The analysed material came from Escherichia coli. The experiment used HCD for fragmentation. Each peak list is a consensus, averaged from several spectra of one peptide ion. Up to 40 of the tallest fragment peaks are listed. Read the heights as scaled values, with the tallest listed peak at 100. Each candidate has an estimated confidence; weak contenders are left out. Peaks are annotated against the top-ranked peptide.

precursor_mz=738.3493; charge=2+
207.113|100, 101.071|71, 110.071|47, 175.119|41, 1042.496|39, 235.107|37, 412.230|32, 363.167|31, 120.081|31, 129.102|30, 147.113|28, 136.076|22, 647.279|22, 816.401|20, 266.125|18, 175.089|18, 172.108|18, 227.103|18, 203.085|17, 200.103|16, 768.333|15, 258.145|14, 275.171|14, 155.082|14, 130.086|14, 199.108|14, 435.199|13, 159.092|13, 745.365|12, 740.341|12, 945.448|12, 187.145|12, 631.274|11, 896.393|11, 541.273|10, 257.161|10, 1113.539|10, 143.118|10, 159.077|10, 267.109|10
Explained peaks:
- 147.11: y1 +K
- 275.17: y2 +Q
- 412.23: y3 +H
- 541.27: y4 +E
- 745.37: y6 +GF
- 816.40: y7 +A
- 945.45: y8 +E
- 1042.50: y9 +P
- 1113.54: y10 +A
- 235.11: b2 +SF
- 363.17: b3 +Q
- 129.10: y1-H2O
- 130.09: y1-NH3
- 257.16: y2-H2O
- 258.15: y2-NH3
- 207.11: a2
- 172.11: internal-QA-CO
- 199.11: internal-PE-CO
- 200.10: internal-QA
- 227.10: internal-PE
- 266.13: internal-HQ
- 267.11: internal-EH
- 631.27: internal-PEAGFE
- 101.07: immonium Q
- 110.07: immonium H
- 120.08: immonium F
Hits:
1. SFQAPEAGFEHQK | firm, 99%
Theoretical neutral mass: 1474.6841 Da
Explained intensity: 74%
Bond coverage: 10 of 12
Protein match: Acyl-CoA thioesterase 2 (tesB, P0AGG2)